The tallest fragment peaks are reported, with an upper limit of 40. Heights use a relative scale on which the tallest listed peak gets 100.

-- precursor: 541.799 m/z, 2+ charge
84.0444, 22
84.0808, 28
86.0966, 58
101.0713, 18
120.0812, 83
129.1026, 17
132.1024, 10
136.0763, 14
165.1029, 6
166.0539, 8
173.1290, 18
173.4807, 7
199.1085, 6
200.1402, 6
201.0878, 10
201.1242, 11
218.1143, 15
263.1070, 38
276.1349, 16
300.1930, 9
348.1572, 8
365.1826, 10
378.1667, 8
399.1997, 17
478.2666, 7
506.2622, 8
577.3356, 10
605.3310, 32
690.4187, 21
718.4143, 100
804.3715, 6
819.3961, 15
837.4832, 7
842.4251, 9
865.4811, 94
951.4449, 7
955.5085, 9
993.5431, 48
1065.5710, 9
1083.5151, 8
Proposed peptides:
  KVDYVLFQA (99%)
PTMs: none
Chemical formula: C52H79N11O14
Share of listed intensity explained: 74%
Bonds covered: 5 of 8
Precursor neutral mass: 1081.583 Da
Interpreted peaks: 718.4143 b6, 865.4811 b7, 120.0812 immonium F, 86.0966 immonium L/I, 993.5431 b8, 605.3310 b5, 84.0808 immonium K-NH3, 84.0444 immonium Q-NH3, 690.4187 a6, 101.0713 immonium Q, 276.1349 int. FQ, 218.1143 y2, 136.0763 immonium Y, 365.1826 y3, 201.0878 y2-NH3, 577.3356 y5, 506.2622 b4, 378.1667 int. VDY, 348.1572 y3-NH3, 478.2666 y4, 837.4832 a7

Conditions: The sample material stems from Homo sapiens. The sample: run type: fraction series; strain: SK-N-MC expressing HLA-A*02:01; material: cells; health: Ewing sarcoma; treatment: untreated; extract: HLA class I peptides (bb7.2 immunoprecipitation); fraction: 5. Enzyme: none (no digestion step). Data were collected on Orbitrap Fusion.